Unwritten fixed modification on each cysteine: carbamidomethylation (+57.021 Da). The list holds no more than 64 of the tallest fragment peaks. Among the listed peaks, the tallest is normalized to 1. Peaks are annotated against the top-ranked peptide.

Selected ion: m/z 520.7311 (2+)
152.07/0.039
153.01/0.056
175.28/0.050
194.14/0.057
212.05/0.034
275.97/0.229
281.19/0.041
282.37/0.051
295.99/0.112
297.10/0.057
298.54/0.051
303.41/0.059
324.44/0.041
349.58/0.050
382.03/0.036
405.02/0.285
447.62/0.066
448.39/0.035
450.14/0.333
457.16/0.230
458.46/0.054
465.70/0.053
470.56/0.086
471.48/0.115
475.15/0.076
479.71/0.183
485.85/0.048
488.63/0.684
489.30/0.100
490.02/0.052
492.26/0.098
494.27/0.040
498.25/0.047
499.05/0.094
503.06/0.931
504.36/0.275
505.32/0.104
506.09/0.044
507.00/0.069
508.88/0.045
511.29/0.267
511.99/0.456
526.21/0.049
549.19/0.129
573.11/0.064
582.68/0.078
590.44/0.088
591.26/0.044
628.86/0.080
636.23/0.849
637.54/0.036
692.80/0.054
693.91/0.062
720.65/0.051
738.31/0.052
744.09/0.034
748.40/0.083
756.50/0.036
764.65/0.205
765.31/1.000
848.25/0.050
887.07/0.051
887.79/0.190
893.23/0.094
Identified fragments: 765.31 -> y6, 636.23 -> y5, 511.99 -> parent-H2O++, 450.14 -> y3, 405.02 -> b3, 275.97 -> b2, 549.19 -> y4, 893.23 -> y7, 475.15 -> b4-NH3, 573.11 -> b5-H2O, 738.31 -> b6, 848.25 -> b7-H2O
Candidates, best first:
- M(ox)QESVM(ox)QR | very strong
Mods: oxidation on M1 and oxidation on M6; Elemental formula: C39H69N13O16S2; Share of listed intensity explained: 39%; Bonds covered: 6 of 7; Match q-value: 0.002

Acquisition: Digested with trypsin. Mass spectrometer LTQ Orbitrap, fragmentation CID. Fragment m/z values are accurate only to about 0.5.